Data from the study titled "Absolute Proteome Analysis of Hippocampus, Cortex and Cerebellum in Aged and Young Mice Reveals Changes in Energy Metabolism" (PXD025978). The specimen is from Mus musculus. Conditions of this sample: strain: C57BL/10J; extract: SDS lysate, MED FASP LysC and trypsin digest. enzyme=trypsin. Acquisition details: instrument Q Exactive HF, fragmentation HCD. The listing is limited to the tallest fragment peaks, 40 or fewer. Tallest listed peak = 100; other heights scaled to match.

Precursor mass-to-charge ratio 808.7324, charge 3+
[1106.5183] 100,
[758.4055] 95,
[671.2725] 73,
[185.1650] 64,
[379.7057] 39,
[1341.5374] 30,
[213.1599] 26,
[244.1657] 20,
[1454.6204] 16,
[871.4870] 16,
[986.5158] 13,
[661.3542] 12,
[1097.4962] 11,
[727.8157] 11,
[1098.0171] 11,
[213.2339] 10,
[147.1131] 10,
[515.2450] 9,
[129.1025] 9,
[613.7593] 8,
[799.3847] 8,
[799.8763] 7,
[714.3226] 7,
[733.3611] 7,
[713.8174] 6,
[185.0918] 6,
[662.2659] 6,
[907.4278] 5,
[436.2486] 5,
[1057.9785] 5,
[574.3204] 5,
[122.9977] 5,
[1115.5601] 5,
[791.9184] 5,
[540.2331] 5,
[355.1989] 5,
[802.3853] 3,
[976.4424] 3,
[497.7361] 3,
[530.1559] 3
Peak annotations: 147.1131 (y(1) +K); 244.1657 (y(2) +P); 574.3204 (y(5) +TTQ); 661.3542 (y(6) +S); 758.4055 (y(7) +P); 379.7057 (y(7)++); 871.4870 (y(8) +L); 436.2486 (y(8)++); 986.5158 (y(9) +D); 1115.5601 (y(10) +E); 1057.9785 (y(19)++); 1106.5183 (y(20)++ +P); 213.1599 (b(2) +IV); 129.1025 (y(1)-H2O); 355.1989 (y(3)-NH3); 185.1650 (a(2)); 185.0918 (internal PS); 515.2450 (internal PSTTQ); 733.3611 (internal PSYRTQ)
Sequence: IVPSYRTQSSSCEDLPSTTQPK
P(correct): 99%
Modifications: none
Theoretical neutral mass: 2423.1639 Da
Bond coverage: 10 of 21
Species: Mus musculus
Measured neutral mass: 2423.175 Da
Residues the ladder does not order: I1-V2, S4-C12, T18-Q20